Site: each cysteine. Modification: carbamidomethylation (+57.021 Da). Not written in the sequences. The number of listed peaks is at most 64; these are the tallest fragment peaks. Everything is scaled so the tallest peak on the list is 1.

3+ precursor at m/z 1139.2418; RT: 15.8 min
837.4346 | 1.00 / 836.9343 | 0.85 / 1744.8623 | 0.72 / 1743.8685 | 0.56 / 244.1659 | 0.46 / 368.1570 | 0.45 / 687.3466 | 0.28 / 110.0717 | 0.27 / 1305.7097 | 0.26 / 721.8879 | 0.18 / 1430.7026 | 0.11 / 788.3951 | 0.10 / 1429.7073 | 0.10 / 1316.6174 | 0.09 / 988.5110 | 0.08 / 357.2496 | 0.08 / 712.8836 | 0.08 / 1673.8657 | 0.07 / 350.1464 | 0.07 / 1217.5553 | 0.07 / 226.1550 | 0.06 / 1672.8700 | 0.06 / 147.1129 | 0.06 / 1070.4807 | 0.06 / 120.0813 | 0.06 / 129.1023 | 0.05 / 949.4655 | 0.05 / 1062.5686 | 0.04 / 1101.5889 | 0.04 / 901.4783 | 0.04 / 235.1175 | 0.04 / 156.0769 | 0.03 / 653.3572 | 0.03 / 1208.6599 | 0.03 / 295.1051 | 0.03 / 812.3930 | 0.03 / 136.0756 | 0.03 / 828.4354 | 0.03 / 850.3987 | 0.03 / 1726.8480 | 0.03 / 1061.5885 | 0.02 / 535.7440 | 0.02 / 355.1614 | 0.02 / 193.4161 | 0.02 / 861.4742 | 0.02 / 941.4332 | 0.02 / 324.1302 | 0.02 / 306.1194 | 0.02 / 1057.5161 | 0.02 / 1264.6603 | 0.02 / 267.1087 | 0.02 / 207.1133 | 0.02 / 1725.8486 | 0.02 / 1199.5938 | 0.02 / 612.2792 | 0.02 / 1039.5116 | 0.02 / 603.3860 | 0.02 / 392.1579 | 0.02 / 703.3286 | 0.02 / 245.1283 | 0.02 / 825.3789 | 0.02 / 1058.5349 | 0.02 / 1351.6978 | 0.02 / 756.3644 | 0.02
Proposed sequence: KAGVETTTPSKQSN[+0.9840]NKYAASSYLSLTPEQWK
Reliability: about even, 55%
Competing matches: KAGVETTTPSKQ[+0.9840]SNNKYAASSYLSLTPEQWK (less likely, 25%); KAGVETTTPSKQSNN[+0.9840]KYAASSYLSLTPEQWK (less likely, 5%)
Localization is not certain.
Fragment ions, taking the likeliest candidate: 147.1129 [y1], 687.3466 [y5], 788.3951 [y6], 901.4783 [y7], 988.5110 [y8], 1101.5889 [y9], 1264.6603 [y10], 1351.6978 [y11], 1743.8685 [y15], 1430.7026 [b14], 1672.8700 [b16], 836.9343 [b16^2], 129.1023 [y1-H2O], 1725.8486 [y15-H2O], 1726.8480 [y15-NH3], 355.1614 [int. PEQ], 136.0756 [Imm-Y], 837.4346 [b16^2 iso1], 1673.8657 [b16 iso1], 1744.8623 [y15 iso1]

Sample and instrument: Sample organism: Homo sapiens. Fragmentation by HCD.